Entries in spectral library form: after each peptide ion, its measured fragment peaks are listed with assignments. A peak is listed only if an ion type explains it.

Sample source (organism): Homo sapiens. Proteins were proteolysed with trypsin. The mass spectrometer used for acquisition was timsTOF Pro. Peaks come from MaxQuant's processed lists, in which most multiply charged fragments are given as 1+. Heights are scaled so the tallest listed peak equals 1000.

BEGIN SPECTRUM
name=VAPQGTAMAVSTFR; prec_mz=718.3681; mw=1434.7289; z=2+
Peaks
455.221 -> 38 [internal PQGTA]
510.267 -> 28 [y4]
554.288 -> 35 [b6]
586.266 -> 49 [internal PQGTAM]
609.332 -> 42 [y5]
668.837 -> 88 [y13++]
680.379 -> 155 [y6]
756.375 -> 39 [b8]
811.412 -> 243 [y7]
882.451 -> 59 [y8]
983.493 -> 56 [y9]
1040.522 -> 402 [y10]
1168.585 -> 52 [y11]
1247.611 -> 323 [y12-H2O]
1265.634 -> 1000 [y12]
END SPECTRUM
Confidence: very strong, 99%